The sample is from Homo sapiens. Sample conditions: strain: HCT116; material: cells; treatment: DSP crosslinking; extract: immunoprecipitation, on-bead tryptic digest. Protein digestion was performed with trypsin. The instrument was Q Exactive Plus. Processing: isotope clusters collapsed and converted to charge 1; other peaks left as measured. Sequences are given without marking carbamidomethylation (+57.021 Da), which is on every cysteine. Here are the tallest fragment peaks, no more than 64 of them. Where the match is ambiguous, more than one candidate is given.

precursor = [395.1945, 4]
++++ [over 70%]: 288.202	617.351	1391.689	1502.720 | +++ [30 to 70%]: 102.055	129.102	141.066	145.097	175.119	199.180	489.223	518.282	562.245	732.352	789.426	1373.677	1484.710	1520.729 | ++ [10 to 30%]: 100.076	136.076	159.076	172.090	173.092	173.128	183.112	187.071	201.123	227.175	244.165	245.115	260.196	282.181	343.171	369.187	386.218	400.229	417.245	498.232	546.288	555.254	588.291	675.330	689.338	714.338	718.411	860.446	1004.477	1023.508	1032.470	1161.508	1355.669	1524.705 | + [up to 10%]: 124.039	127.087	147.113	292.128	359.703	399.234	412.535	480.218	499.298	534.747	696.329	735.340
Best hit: GERPDYKGEEELR (confident, 99%)
Modified residues: none
Molecular formula: C66H104N20O25
Theoretical neutral mass: 1576.7481 Da
Precursor mass error: +0.5 ppm
Share of listed intensity explained: 49%
Protein: Serine/arginine repetitive matrix protein 2 (SRRM2, Q9UQ35)
Location: 31-43
Neutral mass: 1576.749 Da
Residues whose order the peaks leave open: P4-D5
Labelled peaks:
- Imm-E, 102.055
- Imm-Y, 136.076
- a2+, 159.076
- b3++, 172.090
- y1+, 175.119
- b2+, 187.071
- y2+, 288.202
- b3+, 343.171
- int(RPD), 369.187
- y3-H2O+, 399.234
- y10+++, 412.535
- y3+, 417.245
- int(ERPD), 498.232
- y4+, 546.288
- b5+, 555.254
- y5+, 675.330
- y6-H2O+, 714.338
- y6+, 732.352
- y7+, 860.446
- a9+, 1004.477
- y8+, 1023.508
- b9+, 1032.470
- b10+, 1161.508
- y11-H2O+, 1373.677
- y11+, 1391.689
- y12-H2O+, 1502.720
- y12+, 1520.729